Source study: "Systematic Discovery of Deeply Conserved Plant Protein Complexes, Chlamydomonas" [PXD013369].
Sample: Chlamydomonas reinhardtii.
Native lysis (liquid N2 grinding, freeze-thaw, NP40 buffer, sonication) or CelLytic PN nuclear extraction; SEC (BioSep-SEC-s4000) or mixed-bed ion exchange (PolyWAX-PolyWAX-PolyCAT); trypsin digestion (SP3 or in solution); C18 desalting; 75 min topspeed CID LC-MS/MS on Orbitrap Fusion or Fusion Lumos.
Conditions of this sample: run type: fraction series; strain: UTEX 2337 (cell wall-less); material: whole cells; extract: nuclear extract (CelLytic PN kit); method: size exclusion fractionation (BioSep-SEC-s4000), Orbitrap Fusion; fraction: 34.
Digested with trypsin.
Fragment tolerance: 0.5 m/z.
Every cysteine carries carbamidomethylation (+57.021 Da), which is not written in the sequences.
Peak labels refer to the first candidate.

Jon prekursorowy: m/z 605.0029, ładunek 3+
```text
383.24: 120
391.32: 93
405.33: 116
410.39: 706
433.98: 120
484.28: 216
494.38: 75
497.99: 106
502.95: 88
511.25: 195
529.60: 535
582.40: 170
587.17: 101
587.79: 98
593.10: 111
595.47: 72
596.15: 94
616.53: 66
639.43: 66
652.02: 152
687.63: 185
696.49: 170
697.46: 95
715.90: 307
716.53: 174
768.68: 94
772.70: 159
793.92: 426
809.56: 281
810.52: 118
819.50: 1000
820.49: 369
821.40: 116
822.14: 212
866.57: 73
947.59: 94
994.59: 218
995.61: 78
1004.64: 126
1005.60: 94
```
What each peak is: y3 +LMK 391.32; y7 819.50; y7++ 410.39; y8 +Q 947.59; y9 +G 1004.64; y9++ 502.95; y11++ +GI 587.79; y12++ +G 616.53; y13++ +A 652.02; y14++ +A 687.63; y15++ +G 715.90; y16++ +L 772.70; y17++ +V 822.14; b4 383.24; b6 +GA 511.25; b7 +A 582.40; b8 +G 639.43; b9 +G 696.49; b10 +I 809.56; b10++ 405.33; b11 +G 866.57; b11++ 433.98; b12 +Q 994.59; b12++ 497.99; b17++ 768.68; b9 isotope 697.46; b10 isotope 810.52; y7 isotope 820.49; b12 isotope 995.61; y9 isotope 1005.60
Top candidate: VAVLGAAGGIGQPLSMLMK
Chance of being right: 99%
Modifications: none
Formula: C80H141N21O22S2
Precursor error: -7.3 ppm
Explained intensity: 75%
Backbone bonds with an ion: 13 of 18
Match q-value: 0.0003